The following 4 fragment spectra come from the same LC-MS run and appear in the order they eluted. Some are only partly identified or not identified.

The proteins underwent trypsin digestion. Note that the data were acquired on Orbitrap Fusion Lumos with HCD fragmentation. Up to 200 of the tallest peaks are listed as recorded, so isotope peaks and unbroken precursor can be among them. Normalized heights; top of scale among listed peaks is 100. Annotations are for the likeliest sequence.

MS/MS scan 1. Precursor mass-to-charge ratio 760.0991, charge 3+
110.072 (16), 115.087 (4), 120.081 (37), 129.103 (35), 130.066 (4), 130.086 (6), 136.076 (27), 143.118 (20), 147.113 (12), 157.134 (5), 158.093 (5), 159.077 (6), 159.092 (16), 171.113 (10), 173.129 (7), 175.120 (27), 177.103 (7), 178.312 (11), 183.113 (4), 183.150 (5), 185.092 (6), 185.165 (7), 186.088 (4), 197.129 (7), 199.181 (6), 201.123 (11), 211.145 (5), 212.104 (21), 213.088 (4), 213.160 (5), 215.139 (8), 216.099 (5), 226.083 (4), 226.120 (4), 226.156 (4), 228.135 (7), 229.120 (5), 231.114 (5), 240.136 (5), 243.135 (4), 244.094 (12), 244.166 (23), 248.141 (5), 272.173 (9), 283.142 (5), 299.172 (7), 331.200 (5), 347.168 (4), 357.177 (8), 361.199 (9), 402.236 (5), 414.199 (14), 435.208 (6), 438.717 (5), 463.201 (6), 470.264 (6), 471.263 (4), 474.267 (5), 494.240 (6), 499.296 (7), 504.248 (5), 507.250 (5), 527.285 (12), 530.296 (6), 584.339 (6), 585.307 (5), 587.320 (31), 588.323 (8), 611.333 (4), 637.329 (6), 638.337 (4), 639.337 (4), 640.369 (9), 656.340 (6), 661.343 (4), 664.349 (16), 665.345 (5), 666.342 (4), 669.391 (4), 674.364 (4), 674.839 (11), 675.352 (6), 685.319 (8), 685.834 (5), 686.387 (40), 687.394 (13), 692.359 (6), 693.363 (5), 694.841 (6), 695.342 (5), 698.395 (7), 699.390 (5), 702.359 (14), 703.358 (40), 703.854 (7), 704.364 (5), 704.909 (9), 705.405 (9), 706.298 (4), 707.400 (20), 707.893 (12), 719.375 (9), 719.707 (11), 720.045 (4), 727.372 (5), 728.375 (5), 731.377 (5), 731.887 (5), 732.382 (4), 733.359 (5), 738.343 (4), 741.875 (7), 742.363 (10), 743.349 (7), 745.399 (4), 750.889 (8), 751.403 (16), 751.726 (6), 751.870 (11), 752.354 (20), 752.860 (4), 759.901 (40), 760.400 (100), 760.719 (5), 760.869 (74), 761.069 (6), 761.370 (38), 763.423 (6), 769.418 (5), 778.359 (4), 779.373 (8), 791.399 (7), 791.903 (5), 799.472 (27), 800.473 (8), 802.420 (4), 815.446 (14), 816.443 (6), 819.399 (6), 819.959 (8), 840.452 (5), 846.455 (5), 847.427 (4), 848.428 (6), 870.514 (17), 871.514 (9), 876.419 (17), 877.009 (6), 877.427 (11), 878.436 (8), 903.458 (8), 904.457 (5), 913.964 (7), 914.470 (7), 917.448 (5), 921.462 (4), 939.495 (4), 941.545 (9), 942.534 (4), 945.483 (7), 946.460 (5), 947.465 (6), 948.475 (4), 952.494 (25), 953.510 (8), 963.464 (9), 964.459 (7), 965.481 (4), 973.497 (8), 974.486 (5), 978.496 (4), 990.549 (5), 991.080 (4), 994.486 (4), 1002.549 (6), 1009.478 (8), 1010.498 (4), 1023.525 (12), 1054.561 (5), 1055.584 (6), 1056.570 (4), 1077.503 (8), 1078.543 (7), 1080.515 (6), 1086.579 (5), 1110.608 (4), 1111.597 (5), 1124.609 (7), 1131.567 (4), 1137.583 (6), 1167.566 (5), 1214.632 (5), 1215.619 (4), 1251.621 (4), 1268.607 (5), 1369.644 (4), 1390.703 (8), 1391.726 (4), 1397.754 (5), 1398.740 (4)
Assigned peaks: y(1) = 147.113 | y(2) = 244.166 | y(4) = 402.236 | y(5) = 530.296 | y(6) = 587.320 | y(7) = 686.387 | y(8) = 799.472 | y(9) = 870.514 | y(10) = 941.545 | y(11) = 1055.584 | y(15) = 1397.754 | y(16)(2+) = 763.423 | y(17)(2+) = 819.959 | b(2) = 171.113 | b(3) = 299.172 | b(4) = 414.199 | b(5) = 527.285 | b(6) = 640.369 | b(11) = 1110.608 | y(1)-H2O = 129.103 | y(1)-NH3 = 130.086 | y(2)-H2O = 226.156 | a(2) = 143.118 | internal GGL = 228.135 | internal QDI = 357.177 | internal QDII = 470.264 | y(6)+i = 588.323 | y(7)+i = 687.394 | y(8)+i = 800.473 | y(9)+i = 871.514
First choice: AVQDIILKN[Deamidated]GGLNAAIVGQSAPK
Confidence: high, 85%
Runners-up: something unlisted, very low, 15%
PTMs: deamidation on N9
Elemental formula: C100H172N28O32
Theoretical neutral mass: 2277.2692 Da
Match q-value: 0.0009

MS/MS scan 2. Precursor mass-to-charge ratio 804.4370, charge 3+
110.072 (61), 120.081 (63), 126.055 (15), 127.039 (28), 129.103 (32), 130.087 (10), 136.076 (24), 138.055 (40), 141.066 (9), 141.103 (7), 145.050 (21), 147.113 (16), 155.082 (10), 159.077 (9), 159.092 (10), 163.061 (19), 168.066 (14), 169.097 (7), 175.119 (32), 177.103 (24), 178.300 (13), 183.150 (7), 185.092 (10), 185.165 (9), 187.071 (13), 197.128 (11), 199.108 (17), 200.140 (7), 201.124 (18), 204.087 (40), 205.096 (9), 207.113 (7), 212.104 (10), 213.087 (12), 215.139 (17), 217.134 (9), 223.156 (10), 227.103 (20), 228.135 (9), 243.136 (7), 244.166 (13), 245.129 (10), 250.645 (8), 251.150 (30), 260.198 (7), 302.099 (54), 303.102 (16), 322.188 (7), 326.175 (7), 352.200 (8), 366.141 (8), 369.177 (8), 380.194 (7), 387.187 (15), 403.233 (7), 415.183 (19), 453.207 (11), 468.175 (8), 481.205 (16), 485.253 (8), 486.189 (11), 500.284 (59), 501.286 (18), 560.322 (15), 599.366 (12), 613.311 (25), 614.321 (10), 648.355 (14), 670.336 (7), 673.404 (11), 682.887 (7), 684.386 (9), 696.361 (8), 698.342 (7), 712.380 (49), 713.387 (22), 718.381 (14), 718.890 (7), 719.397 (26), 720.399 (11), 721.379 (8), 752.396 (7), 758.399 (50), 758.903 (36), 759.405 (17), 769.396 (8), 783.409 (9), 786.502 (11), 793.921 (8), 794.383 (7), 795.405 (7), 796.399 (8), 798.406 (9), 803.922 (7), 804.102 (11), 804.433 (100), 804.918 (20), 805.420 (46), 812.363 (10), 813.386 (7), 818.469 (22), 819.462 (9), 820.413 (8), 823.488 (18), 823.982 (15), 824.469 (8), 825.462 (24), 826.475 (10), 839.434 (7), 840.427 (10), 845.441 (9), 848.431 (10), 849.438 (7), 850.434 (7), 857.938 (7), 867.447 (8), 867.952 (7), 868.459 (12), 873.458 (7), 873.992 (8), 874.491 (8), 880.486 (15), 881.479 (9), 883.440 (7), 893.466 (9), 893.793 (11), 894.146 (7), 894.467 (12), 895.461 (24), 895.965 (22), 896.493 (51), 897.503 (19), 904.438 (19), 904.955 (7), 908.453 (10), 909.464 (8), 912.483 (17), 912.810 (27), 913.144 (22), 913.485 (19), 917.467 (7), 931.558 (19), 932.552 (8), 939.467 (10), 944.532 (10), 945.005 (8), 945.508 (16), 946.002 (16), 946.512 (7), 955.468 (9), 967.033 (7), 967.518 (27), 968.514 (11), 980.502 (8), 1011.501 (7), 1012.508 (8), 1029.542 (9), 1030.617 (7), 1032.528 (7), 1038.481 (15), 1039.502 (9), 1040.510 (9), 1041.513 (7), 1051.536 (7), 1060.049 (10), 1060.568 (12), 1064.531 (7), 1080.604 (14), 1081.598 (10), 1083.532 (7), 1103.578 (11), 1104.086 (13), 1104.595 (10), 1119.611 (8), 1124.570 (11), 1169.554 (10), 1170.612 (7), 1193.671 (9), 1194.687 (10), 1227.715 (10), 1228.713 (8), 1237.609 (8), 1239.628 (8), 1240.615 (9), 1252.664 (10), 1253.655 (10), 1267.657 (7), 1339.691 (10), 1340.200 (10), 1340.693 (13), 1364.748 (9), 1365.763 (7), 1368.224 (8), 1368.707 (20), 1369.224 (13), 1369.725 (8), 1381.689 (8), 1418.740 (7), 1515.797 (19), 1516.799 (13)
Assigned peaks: y(1) = 147.113 | y(6) = 648.355 | y(7) = 719.397 | y(8) = 818.469 | y(9) = 931.558 | y(10) = 1030.617 | y(14) = 1418.740 | y(15) = 1515.797 | y(15)(2+) = 758.399 | y(16)(2+) = 793.921 | b(2) = 251.150 | b(4) = 485.253 | b(5) = 613.311 | b(6) = 712.380 | b(7) = 825.462 | b(8) = 896.493 | b(13) = 1381.689 | y(1)-H2O = 129.103 | y(1)-NH3 = 130.087 | b(17)-H2O(2+) = 873.458 | b(21)-NH3(2+) = 1060.049 | b(22)-NH3(2+) = 1124.570 | a(2) = 223.156 | a(6) = 684.386 | p(3+) = 804.433 | H immonium = 110.072 | Y immonium = 136.076 | b(6)+i = 713.387 | y(7)+i = 720.399 | y(15)(2+)+i = 758.903 | y(15)(2+)+2i = 759.405 | b(8)+i = 897.503 | y(15)+i = 1516.799
First choice: HIYAQVIAPN[Deamidated]GSEVLVAASTLEK
Confidence: high, 85%
Runners-up: something unlisted, very low, 15%
PTMs: deamidation on N10
Elemental formula: C108H175N27O35
Theoretical neutral mass: 2410.2744 Da
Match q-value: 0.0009

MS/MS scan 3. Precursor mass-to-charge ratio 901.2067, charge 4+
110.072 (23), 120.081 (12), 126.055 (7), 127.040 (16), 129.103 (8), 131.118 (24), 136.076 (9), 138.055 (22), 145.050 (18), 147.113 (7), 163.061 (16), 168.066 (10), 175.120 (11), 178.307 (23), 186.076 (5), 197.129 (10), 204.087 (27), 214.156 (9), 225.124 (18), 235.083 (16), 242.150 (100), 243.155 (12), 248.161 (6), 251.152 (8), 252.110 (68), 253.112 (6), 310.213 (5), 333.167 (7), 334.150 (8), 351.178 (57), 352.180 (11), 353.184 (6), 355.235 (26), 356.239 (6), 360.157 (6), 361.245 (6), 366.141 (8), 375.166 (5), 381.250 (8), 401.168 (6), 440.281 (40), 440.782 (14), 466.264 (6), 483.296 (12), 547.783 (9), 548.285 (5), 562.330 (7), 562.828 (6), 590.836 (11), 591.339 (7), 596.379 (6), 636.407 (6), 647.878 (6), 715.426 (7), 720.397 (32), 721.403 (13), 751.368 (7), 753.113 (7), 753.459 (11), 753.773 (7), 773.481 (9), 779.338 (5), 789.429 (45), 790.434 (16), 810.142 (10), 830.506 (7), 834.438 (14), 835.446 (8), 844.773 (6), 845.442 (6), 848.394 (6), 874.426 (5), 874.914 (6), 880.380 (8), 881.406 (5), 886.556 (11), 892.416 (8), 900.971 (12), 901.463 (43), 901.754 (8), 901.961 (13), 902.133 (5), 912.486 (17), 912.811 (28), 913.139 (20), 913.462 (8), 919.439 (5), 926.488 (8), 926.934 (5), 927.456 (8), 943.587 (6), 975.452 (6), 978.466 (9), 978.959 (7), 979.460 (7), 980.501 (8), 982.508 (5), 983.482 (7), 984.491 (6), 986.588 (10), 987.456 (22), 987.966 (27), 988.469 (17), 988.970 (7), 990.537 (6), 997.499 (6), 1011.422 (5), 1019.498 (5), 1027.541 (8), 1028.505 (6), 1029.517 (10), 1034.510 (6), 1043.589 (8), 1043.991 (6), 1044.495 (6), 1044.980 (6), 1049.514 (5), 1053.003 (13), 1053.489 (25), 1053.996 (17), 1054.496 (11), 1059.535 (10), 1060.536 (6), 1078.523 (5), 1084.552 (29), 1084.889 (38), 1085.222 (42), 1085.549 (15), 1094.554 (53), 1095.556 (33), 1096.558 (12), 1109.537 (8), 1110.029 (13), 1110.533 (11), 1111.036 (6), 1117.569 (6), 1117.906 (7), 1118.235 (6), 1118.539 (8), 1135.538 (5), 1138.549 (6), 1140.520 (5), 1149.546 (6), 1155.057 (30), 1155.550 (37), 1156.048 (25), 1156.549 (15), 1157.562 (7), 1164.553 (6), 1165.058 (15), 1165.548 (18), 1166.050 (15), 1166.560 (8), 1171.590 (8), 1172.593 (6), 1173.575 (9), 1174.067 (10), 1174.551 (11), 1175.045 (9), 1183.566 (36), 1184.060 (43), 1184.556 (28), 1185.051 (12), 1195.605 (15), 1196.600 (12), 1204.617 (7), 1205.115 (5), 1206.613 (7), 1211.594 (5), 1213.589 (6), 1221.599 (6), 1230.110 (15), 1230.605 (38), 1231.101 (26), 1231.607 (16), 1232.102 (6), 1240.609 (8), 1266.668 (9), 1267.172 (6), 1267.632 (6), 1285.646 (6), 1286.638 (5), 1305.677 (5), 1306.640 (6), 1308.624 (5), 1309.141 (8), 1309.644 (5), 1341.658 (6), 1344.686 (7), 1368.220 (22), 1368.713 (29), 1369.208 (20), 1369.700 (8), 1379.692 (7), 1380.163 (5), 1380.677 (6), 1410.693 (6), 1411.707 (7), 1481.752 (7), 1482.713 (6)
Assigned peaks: y(1) = 175.120 | y(6) = 789.429 | y(7) = 926.488 | y(8) = 1027.541 | y(9) = 1213.589 | y(10) = 1341.658 | y(15)(2+) = 926.934 | y(16)(2+) = 983.482 | y(20)(2+) = 1183.566 | y(22)(2+) = 1308.624 | y(24)(2+) = 1379.692 | y(29)(3+) = 1084.552 | y(30)(3+) = 1117.569 | b(2) = 252.110 | b(3) = 351.178 | b(10) = 986.588 | b(11)(2+) = 562.330 | y(9)-H2O = 1195.605 | y(20)-H2O(2+) = 1174.551 | b(2)-NH3 = 235.083 | b(3)-H2O = 333.167 | b(3)-NH3 = 334.150 | internal PVL = 310.213 | internal PVLA = 381.250 | internal PSSE = 401.168 | H immonium = 110.072 | F immonium = 120.081 | Y immonium = 136.076 | b(2)+i = 253.112 | b(3)+i = 352.180 | b(3)+2i = 353.184 | b(11)(2+)+i = 562.828 | y(6)+i = 790.434 | y(29)(3+)+i = 1084.889 | y(29)(3+)+2i = 1085.222 | y(29)(3+)+3i = 1085.549 | y(30)(3+)+i = 1117.906 | y(30)(3+)+2i = 1118.235 | y(20)-H2O(2+)+i = 1175.045 | y(20)(2+)+i = 1184.060 | y(20)(2+)+2i = 1184.556 | y(20)(2+)+3i = 1185.051 | y(9)-H2O+i = 1196.600
First choice: NHVPVLAIAAHIPSSEIGSGYFQE[Carbamidomethyl]THPQELFR
Confidence: very low, 25%
Runners-up: NHVPVLAIAAHIPSSEIGSGYFQETH[Carbamidomethyl]PQELFR, very low, 5%; something unlisted, moderate, 70%
Positional isomers that this scan does not fully resolve.

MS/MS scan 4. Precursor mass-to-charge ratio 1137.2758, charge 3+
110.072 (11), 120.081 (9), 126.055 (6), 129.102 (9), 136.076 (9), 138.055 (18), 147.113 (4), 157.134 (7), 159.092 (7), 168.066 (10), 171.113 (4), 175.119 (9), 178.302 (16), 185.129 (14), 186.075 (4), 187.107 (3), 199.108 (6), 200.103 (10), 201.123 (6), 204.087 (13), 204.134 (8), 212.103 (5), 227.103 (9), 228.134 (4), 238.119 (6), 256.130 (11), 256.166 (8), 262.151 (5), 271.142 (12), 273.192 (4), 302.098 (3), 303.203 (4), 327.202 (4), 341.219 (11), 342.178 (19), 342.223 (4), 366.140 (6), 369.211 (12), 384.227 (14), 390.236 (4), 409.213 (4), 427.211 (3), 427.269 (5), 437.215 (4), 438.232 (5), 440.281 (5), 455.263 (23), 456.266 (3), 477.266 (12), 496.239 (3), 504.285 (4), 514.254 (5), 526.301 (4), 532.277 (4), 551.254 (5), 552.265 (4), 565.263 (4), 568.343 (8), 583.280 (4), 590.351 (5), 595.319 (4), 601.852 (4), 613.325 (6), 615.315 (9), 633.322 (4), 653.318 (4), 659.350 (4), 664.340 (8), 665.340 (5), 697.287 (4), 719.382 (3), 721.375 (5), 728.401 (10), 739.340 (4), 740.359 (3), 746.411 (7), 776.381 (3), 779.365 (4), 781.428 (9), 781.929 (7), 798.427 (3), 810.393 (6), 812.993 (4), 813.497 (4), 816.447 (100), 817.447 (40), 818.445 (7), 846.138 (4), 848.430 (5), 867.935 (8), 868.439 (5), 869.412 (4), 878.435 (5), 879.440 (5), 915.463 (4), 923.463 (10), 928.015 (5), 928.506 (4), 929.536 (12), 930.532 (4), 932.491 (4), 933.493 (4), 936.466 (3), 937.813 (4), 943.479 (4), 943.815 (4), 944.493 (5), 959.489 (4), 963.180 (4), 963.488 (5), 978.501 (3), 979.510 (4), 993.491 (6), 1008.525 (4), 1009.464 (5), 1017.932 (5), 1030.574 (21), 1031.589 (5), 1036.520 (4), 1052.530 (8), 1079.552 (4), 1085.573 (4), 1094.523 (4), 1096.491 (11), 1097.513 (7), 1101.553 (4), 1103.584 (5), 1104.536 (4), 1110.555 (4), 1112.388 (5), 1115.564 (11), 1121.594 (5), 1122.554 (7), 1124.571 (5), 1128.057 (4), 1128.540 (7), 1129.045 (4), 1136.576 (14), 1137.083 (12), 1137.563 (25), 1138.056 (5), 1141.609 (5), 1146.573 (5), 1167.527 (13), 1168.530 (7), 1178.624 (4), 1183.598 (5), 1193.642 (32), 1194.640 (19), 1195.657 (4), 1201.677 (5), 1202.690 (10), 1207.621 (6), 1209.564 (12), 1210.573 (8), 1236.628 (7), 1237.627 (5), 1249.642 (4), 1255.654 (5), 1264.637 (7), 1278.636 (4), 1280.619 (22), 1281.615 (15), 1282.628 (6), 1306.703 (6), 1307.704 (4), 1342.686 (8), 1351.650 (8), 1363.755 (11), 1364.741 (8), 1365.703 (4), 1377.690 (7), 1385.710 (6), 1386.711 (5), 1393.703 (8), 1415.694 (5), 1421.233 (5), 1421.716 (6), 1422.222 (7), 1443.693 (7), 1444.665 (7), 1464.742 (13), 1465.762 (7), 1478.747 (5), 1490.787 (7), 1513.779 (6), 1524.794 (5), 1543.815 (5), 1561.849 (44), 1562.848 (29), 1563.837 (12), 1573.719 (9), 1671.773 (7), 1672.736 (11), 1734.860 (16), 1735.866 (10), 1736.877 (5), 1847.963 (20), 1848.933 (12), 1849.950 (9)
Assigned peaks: y(1) = 147.113 | y(2) = 204.134 | y(3) = 303.203 | y(4) = 390.236 | y(5) = 477.266 | y(6) = 590.351 | y(7) = 719.382 | y(8) = 816.447 | y(9) = 929.536 | y(10) = 1030.574 | y(11) = 1193.642 | y(12) = 1306.703 | y(13) = 1363.755 | y(15) = 1561.849 | y(15)(2+) = 781.428 | y(21)(2+) = 1141.609 | y(27)(2+) = 1385.710 | y(28)(2+) = 1421.233 | b(2) = 185.129 | b(3) = 256.166 | b(4) = 384.227 | b(5) = 455.263 | b(6) = 568.343 | b(14) = 1264.637 | b(15) = 1377.690 | b(16) = 1490.787 | b(18) = 1734.860 | b(18)(2+) = 867.935 | b(19) = 1847.963 | y(1)-H2O = 129.102 | y(2)-NH3 = 187.107 | y(8)-H2O = 798.427 | y(15)-H2O = 1543.815 | b(5)-NH3 = 438.232 | b(12)-H2O = 1052.530 | b(13)-NH3 = 1110.555 | b(19)-H2O(2+) = 915.463 | a(2) = 157.134 | a(5) = 427.269 | a(14) = 1236.628 | internal GI = 171.113 | internal PT = 199.108 | internal AQ = 200.103 | internal IS = 201.123 | internal PE = 227.103 | internal PTG-H2O = 238.119 | internal PTG = 256.130 | internal AAQ = 271.142 | internal AAQA = 342.178 | internal IPTG = 369.211 | internal PEISS = 514.254 | internal PTGIY = 532.277 | internal PTGIYT = 633.322 | H immonium = 110.072 | Y immonium = 136.076 | b(5)+i = 456.266 | y(15)(2+)+i = 781.929 | y(8)+i = 817.447 | y(8)+2i = 818.445 | b(18)(2+)+i = 868.439 | y(9)+i = 930.532 | y(11)+i = 1194.640 | a(14)+i = 1237.627 | y(12)+i = 1307.704 | y(15)+i = 1562.848 | b(18)+i = 1735.866 | b(18)+2i = 1736.877
First choice: IAAQAIASGEASGHLIEDIPTGIYTIPEISSVGK isolated at M+1
Confidence: very high, 99%
PTMs: none
Elemental formula: C151H246N38O51
Theoretical neutral mass: 3407.7824 Da
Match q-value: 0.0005